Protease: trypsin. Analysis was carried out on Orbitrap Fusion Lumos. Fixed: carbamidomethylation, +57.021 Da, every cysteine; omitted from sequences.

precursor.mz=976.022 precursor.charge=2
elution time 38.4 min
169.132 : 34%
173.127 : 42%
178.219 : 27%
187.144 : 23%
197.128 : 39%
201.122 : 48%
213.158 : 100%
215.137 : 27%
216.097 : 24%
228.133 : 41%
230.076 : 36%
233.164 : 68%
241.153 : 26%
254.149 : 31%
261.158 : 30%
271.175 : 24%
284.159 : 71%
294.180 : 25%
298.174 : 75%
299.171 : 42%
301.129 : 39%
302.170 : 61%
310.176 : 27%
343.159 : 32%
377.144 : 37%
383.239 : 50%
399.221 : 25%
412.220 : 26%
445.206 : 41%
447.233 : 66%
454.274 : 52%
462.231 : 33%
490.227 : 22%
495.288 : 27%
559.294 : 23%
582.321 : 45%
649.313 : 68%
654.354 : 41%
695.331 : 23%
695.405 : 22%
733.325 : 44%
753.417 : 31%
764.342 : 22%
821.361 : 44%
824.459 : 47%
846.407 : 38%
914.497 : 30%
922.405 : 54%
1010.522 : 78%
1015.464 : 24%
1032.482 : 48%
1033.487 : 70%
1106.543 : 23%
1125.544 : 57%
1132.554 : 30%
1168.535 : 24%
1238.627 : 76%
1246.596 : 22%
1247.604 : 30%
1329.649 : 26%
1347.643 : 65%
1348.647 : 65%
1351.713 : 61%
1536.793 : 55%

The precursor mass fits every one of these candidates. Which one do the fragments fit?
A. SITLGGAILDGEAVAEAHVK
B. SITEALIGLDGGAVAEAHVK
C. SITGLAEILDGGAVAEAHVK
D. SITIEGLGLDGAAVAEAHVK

A, namely SITLGGAILDGEAVAEAHVK.

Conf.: very strong, 99%
Identified fragments: 173.127 [a2]; 201.122 [b2]; 228.133 [internal-LGG]; 284.159 [b3-H2O]; 299.171 [internal-LGGA]; 302.170 [b3]; 383.239 [y3]; 399.221 [internal-ILDG]; 454.274 [y4]; 582.321 [b7-H2O]; 654.354 [y6]; 695.405 [b8-H2O]; 753.417 [y7]; 824.459 [y8]; 1010.522 [y10]; 1125.544 [y11]; 1238.627 [y12]; 1351.713 [y13]; 1536.793 [y16]